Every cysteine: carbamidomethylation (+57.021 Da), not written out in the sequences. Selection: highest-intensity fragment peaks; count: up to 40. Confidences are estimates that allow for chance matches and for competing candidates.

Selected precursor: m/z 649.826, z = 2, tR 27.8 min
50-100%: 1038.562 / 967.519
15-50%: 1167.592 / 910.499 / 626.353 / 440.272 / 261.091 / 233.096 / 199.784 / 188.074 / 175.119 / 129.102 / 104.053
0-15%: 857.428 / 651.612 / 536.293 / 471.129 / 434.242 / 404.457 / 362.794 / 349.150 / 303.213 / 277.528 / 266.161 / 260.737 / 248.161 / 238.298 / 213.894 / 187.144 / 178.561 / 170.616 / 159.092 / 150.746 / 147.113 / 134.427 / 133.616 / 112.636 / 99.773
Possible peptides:
* MEAGGNIWHKR (very strong)
Share of listed intensity explained: 67%; Source protein: Crp-related (G4V7B6); Organism: Schistosoma mansoni; Precursor neutral mass: 1297.637 Da
Identified fragments: y9 = 1038.562; y8 = 967.519; b2 = 261.091; a2 = 233.096; immonium M = 104.053; y4 = 626.353; y3 = 440.272; y1 = 175.119; y7 = 910.499; y10 = 1167.592; y2 = 303.213; immonium W = 159.092; int. HK = 266.161

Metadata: Organism(s): Schistosoma mansoni. Sample details: material: esophageal fragment; time: adult, 45 days after mouse infection. Proteins were digested with trypsin.